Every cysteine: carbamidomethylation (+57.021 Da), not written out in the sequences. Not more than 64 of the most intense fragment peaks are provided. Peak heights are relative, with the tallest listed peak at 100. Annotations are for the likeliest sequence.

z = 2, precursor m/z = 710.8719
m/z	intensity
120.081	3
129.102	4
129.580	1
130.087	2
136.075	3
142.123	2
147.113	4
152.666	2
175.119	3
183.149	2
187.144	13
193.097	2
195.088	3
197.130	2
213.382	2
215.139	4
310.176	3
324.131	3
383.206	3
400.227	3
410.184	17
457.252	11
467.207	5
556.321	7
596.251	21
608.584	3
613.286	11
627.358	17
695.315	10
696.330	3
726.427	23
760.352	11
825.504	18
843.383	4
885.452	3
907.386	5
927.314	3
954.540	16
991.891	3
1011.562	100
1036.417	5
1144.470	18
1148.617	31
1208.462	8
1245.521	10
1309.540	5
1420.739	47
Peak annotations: 175.12 y1+, 400.23 y4+, 457.25 y5+, 556.32 y6+, 627.36 y7+, 726.43 y8+, 825.50 y9+, 954.54 y10+, 1011.56 y11+, 1148.62 y12+, 410.18 b3+, 467.21 b4+, 596.25 b5+, 695.32 b6+, 383.21 y4-NH3+, 1420.74 parent+, 195.09 internal HG, 324.13 internal HGE
Suggested sequence: [Formyl]-MLHGEVVAVGPGAR 90%
Formula: C61H101N19O18S
Calculated monoisotopic mass: 1419.7293 Da
Share of listed intensity explained: 70%
Organism: Trichoplusia ni
Measured neutral mass: 1419.729 Da

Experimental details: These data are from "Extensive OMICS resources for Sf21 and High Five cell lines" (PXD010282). The study's record names Spodoptera frugiperda and Trichoplusia ni. Conditions of this sample: strain: High Five; material: cells; extract: tryptic peptides, high pH reversed-phase prefractionated; method: MaxQuant Andromeda peak list, HCD FTMS. Digestion protease: trypsin. Where isotope peaks gave a fragment's charge, it was converted to its singly charged m/z.